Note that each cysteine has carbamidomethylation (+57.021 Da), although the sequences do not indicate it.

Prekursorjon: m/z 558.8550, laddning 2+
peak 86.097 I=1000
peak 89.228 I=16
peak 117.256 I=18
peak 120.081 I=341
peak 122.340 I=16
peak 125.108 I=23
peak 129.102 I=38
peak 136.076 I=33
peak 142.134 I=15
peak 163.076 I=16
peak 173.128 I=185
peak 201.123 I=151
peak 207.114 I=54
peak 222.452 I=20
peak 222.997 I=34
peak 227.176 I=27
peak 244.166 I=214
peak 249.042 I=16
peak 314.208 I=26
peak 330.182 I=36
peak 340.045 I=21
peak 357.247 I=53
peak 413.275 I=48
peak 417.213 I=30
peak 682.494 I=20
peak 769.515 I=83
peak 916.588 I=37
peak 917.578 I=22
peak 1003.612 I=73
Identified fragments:
mz,ion
244.17,y2 +PK
357.25,y3 +L
682.49,y6 +LIV
769.52,y7 +S
916.59,y8 +F
1003.61,y9 +S
201.12,b2 +IS
129.10,y1-H2O
330.18,b3-H2O
417.21,b4-H2O
173.13,a2
227.18,internal LI
314.21,internal SLI
413.28,internal SLIV
86.10,Imm-L/I
120.08,Imm-F
Peptide: ISFSLIVLPK - 0.99
Molecular formula: C55H93N11O13
Share of listed intensity explained: 89%
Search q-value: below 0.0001
Species: Nitrososphaera viennensis

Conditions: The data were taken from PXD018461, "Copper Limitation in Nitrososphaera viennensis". In terms of species, the sample is from Nitrososphaera viennensis EN76. Recorded for this sample: strain: EN76; material: cells; treatment: copper limitation (TETA chelator); time: 13 days; extract: TRIzol protein extract. Digestion protease: trypsin. Source instrument: Q Exactive Plus. The peak lists were processed by MaxQuant, which moves fragments of known charge to their 1+ m/z.